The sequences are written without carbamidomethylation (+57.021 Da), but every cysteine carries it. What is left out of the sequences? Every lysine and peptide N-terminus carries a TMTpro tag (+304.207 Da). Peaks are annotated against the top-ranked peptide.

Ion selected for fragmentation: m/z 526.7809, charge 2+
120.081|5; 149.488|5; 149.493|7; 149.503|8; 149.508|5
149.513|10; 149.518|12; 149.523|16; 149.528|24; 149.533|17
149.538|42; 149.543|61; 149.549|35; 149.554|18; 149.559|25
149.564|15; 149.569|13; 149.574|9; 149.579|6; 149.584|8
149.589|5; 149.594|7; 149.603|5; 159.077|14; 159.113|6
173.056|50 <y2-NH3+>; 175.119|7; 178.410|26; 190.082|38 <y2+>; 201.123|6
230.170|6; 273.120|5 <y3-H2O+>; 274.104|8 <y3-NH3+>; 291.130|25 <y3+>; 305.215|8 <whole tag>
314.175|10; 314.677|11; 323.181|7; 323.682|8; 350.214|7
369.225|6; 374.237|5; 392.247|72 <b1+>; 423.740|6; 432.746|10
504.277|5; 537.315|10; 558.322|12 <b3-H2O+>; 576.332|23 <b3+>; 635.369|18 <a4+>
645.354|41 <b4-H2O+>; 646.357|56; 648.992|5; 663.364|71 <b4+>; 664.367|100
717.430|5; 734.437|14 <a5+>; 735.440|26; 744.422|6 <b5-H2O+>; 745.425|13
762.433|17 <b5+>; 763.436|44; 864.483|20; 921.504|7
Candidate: SPSSVTGN
Estimated probability: 98%
Formula: C37[13C]7H74N10[15N]2O17; Explained intensity: 34%; Bonds covered: 5 of 7; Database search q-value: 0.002; Protein match: Telomeric repeat-binding factor 2-interacting protein 1 (TERF2IP, Q9NYB0); Location: 154-161; Species: Homo sapiens; Precursor neutral mass: 1051.547 Da; Peptide ends: one end was not made by the enzyme

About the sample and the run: The sample was prepared from Homo sapiens. Conditions of this sample: strain: HCT116; material: cell lysate; extract: soluble fraction after 48-58 °C heat gradient; multiplexed treatments: water control, O-acetyl-ADP-ribose, ADP-ribose, nicotinamide, NAD, AMP (1 mM each). Digestion enzyme: trypsin. Instrument: Orbitrap Fusion Lumos; fragmentation: HCD.